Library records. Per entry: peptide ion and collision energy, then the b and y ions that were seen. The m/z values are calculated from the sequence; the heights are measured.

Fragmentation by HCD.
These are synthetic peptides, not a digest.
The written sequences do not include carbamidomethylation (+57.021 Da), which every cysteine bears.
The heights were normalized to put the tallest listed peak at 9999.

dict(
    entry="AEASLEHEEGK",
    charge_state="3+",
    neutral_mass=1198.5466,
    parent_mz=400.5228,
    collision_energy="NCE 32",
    mz=[147.113, 201.087, 204.134, 300.143, 333.177, 364.664, 421.206, 462.219, 464.722, 500.241, 599.278, 728.321, 841.405, 928.437],
    abundance=[4511, 9999, 6591, 2276, 2370, 2134, 3122, 4841, 8774, 4506, 8715, 9008, 3103, 3237],
    annotation=["y1", "b2", "y2", "y5^2", "y3", "y6^2", "y7^2", "y4", "y8^2", "y9^2", "y5", "y6", "y7", "y8"]
)

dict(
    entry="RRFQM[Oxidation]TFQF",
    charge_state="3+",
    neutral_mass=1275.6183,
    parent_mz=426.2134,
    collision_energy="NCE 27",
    mz=[166.086, 294.145, 294.672, 368.190, 418.713, 492.248, 556.277, 836.420],
    abundance=[6049, 106, 263, 688, 6103, 9999, 6161, 64],
    annotation=["y1", "y2", "b4^2", "b5^2", "b6^2", "b7^2", "b8^2", "b6"]
)

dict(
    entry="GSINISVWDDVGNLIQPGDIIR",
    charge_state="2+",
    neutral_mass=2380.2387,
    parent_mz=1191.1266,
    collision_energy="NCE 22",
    mz=[175.119, 372.188, 485.272, 670.388, 798.447, 857.452, 911.531, 1024.615, 1062.558, 1138.658, 1186.574, 1195.679, 1470.722, 1524.802, 1583.806, 1710.881, 1711.865, 1896.981],
    abundance=[1837, 394, 471, 9999, 4772, 485, 1107, 463, 399, 482, 682, 2103, 694, 729, 1008, 1178, 2983, 671],
    annotation=["y1", "b4", "b5", "y6", "y7", "b8", "y8", "y9", "y19^2", "y10", "b11", "y11", "b14", "y14", "b15", "y15", "b16", "y17"]
)

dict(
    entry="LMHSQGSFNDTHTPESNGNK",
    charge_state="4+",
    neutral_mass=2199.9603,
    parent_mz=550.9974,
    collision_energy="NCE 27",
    mz=[147.113, 216.614, 245.132, 260.130, 261.156, 299.144, 318.177, 327.655, 362.172, 371.171, 373.177, 382.191, 423.701, 432.220, 438.529, 444.705, 452.531, 469.223, 486.214, 487.552, 492.231, 501.727, 516.562, 519.252, 542.755, 559.240, 578.256, 597.281, 600.268, 607.266, 647.611, 648.295, 652.953, 654.303, 657.289, 678.294, 685.626, 696.633, 728.817, 730.824, 741.335, 745.348, 774.340, 802.850, 841.865, 846.395, 866.880, 888.403, 910.396, 983.454, 1084.502],
    abundance=[225, 67, 186, 110, 138, 355, 283, 200, 902, 971, 1105, 544, 354, 286, 212, 283, 82, 237, 182, 1075, 710, 338, 186, 990, 3083, 421, 90, 552, 3081, 100, 461, 2529, 727, 1198, 9999, 178, 244, 1250, 268, 4987, 2893, 3693, 1048, 1174, 147, 1023, 61, 604, 324, 267, 98],
    annotation=["y1", "y4^2", "b2", "y5^2", "y2", "b5^2", "y3", "b6^2", "y10^3", "b7^2", "y7^2", "b3", "y8^2", "y4", "y12^3", "b8^2", "b12^3", "b4", "b13^3", "y13^3", "y9^2", "b9^2", "y14^3", "y5", "y10^2", "b10^2", "y16^3", "b5", "y11^2", "y17^3", "b18^3", "y6", "y18^3", "b6", "y12^2", "b12^2", "b19^3", "y19^3", "b13^2", "y13^2", "b7", "y7", "y14^2", "y15^2", "b15^2", "y8", "y16^2", "b8", "y17^2", "y9", "y10"]
)

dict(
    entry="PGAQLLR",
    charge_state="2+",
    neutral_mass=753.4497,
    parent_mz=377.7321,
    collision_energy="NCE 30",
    mz=[155.081, 175.119, 226.119, 288.203, 354.177, 401.287, 467.261, 529.346, 580.345, 600.383, 657.404],
    abundance=[1632, 1235, 560, 431, 347, 765, 216, 1030, 21, 2228, 9999],
    annotation=["b2", "y1", "b3", "y2", "b4", "y3", "b5", "y4", "b6", "y5", "y6"]
)